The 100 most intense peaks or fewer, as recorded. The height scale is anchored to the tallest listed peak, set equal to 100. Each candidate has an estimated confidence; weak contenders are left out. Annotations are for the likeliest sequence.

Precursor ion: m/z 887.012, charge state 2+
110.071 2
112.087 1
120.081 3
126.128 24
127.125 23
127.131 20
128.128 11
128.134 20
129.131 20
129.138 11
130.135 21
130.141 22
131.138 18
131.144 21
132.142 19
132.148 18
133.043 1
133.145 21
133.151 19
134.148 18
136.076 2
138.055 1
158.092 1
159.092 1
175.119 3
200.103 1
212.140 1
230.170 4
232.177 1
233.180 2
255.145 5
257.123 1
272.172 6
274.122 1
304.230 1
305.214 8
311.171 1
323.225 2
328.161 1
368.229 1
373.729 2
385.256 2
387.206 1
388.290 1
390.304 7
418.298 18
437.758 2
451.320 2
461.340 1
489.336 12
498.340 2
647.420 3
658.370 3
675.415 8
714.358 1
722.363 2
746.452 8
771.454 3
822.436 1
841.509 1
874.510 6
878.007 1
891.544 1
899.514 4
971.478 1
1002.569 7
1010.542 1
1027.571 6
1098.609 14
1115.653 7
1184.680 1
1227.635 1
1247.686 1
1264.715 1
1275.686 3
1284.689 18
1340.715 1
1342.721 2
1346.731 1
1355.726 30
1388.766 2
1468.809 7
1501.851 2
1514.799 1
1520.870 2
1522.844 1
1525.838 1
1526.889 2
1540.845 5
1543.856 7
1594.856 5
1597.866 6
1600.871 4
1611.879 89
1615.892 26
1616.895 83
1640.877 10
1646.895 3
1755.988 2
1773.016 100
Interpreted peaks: y1 +R at 175.119, y2 +P at 272.172, y3 +L at 385.256, y4 +L at 498.340, y5 +C[Carbamidomethyl] at 658.370, y6 +L at 771.454, y7 +Q at 899.514, y8 +Q at 1027.571, y9 +A at 1098.609, y10 +W at 1284.689, y11 +A at 1355.726, b1 +[TMTpro]-L at 418.298, b2 +A at 489.336, b3 +W at 675.415, b4 +A at 746.452, b5 +Q at 874.510, b6 +Q at 1002.569, b7 +L at 1115.653, b8 +C[Carbamidomethyl] at 1275.686, b9 +L at 1388.766, b10 +L at 1501.851, y1-17 at 158.092, y2-17 at 255.145, y3-17 at 368.229, y8-17 at 1010.542, a1 at 390.304, a2 at 461.340, a3 at 647.420, a8 at 1247.686, prec-18(2+) at 878.007, prec at 1773.016, int AQQ at 328.161, int LC[Carbamidomethyl]L at 387.206, Imm-R-17 at 112.087, Imm-C(cam) at 133.043, Imm-W at 159.092, whole tag at 305.214, reporter at 126.128, reporter at 127.125, reporter at 127.131, reporter at 128.128, reporter at 128.134, reporter at 129.131, reporter at 129.138, reporter at 130.135, reporter at 130.141, reporter at 131.138, reporter at 131.144, reporter at 132.142, reporter at 132.148, reporter at 133.145, reporter at 133.151, reporter at 134.148
Sequence: [TMTpro]-LAWAQQLC[Carbamidomethyl]LLPR
Conf.: 0.99
Formula: C75[13C]7H134N20[15N]2O19S; Explained intensity: 67%; Observed mass: 1772.009 Da; Stretches of unproven order: none

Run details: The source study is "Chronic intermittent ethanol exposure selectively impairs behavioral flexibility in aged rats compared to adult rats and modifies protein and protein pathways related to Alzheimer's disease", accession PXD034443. The sample derives from Rattus norvegicus. Experimental condition: material: hippocampus; time: young adult (8 weeks old at start); tmt mix: ethanol gavage and water gavage rats; fraction: 1. Digested with trypsin. Note that the instrument was Q Exactive HF.